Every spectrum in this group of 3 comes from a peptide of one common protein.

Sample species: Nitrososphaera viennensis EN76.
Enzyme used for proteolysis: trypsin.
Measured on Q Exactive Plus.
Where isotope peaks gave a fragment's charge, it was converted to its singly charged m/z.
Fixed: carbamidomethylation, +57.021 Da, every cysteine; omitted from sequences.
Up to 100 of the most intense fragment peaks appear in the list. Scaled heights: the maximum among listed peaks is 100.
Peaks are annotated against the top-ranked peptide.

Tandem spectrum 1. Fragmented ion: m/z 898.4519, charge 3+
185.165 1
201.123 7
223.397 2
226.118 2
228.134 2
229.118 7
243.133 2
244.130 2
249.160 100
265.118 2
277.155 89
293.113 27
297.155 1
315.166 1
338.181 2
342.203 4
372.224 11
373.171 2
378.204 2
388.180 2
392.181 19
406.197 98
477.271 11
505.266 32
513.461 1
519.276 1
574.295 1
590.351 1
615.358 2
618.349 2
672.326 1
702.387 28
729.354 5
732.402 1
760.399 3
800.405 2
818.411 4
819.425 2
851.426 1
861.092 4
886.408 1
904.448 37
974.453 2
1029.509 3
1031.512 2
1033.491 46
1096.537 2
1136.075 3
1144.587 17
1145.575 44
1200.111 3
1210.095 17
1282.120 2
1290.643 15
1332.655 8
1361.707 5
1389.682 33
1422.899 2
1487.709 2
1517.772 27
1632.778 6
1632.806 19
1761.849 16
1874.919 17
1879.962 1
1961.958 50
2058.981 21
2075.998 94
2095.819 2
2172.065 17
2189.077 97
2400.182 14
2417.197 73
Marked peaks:
201.123 int(SL)
226.118 int(PQ)
228.134 int(LN)
229.118 int(EV)
243.133 int(LE)
244.130 int(DK)
249.160 a2
265.118 int(YE-CO)
277.155 b2
293.113 int(YE)
297.155 int(LNS-H2O)
315.166 int(LNS)
342.203 int(EVL)
372.224 y3
373.171 int(EDK)
378.204 a3
392.181 int(YEV)
406.197 b3
477.271 a4
505.266 b4
590.351 a5
615.358 y5
618.349 b5
702.387 y6
732.402 b6
819.425 b7
904.448 y8
1029.509 y18-H2O^2+
1033.491 y9
1136.075 y20-NH3^2+
1144.587 y20^2+
1210.095 b21^2+
1282.120 y22-NH3^2+
1290.643 y22^2+
1332.655 y11
1361.707 b12
1389.682 y12
1517.772 y13
1632.806 y14
1761.849 y15
1874.919 y16
1961.958 y17
2058.981 y18-NH3
2075.998 y18
2172.065 y19-NH3
2189.077 y19
2400.182 y21-NH3
2417.197 y21
First choice: IYEVLNSLEDKGWLESDSSRPQK
ID confidence: 0.99

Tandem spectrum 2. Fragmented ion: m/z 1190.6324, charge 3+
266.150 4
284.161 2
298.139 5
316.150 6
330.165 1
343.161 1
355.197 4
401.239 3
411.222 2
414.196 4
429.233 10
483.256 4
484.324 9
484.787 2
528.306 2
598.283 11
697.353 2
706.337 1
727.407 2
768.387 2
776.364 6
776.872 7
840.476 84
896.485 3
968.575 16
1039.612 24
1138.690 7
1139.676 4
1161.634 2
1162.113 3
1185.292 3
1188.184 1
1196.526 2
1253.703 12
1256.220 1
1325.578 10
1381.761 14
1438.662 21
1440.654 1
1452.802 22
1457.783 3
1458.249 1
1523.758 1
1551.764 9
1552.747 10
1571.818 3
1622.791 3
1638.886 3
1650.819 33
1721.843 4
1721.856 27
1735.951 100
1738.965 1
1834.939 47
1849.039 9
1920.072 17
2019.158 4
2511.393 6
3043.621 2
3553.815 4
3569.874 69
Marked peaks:
266.150 int(PSV-H2O)
284.161 int(PSV)
298.139 b3-H2O
316.150 b3
330.165 int(SEI)
343.161 int(VEN)
355.197 int(PSVA)
401.239 a4
411.222 b4-H2O
414.196 int(VAQD)
429.233 b4
483.256 int(PSVAQ)
484.324 y4
484.787 y8^2+
528.306 b5
598.283 int(PSVAQD)
840.476 y7
968.575 y8
1039.612 y9
1138.690 y10
1196.526 b10
1253.703 y11
1256.220 y23^2+
1325.578 b11
1381.761 y12
1438.662 b12
1452.802 y13
1523.758 a13
1551.764 b13
1638.886 y15
1650.819 b14
1721.856 b15
1735.951 y16
1834.939 b16
1849.039 y17
1920.072 y18
2019.158 y19
2511.393 y23
3569.874 p
First choice: VSEIVENCQHELLVALPSVAQDVAKPMQPVLR
ID confidence: 0.99

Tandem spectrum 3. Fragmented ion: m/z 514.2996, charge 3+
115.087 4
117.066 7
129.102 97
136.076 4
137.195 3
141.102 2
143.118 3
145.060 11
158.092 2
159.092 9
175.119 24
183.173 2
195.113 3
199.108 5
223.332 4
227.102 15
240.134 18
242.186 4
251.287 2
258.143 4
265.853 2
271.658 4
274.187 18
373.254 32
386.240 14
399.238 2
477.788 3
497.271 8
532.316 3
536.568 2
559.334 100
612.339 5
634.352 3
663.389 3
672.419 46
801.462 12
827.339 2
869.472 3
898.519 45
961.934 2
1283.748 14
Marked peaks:
117.066 a2
145.060 b2
158.092 y1-NH3
159.092 Imm-W
175.119 y1
199.108 int(PE-CO)
227.102 int(PE)
240.134 b3-H2O
242.186 int(IK)
258.143 b3
271.658 y4-NH3^2+
274.187 y2
373.254 y3
386.240 b4
399.238 int(IWV)
497.271 b5-H2O
559.334 y4
634.352 b11^2+
672.419 y5
801.462 y6
869.472 b8
898.519 y7
1283.748 y10
First choice: SGIKEKPEIWVVR
ID confidence: 0.99

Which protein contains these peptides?
Transcription regulator, TrmB (NVIE_007550, A0A060HHE0).

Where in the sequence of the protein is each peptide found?
IYEVLNSLEDKGWLESDSSRPQK (34-56), SGIKEKPEIWVVR (95-107), VSEIVENCQHELLVALPSVAQDVAKPMQPVLR (116-147).

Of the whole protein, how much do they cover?
Covered: 68 of 251 residues = 27%.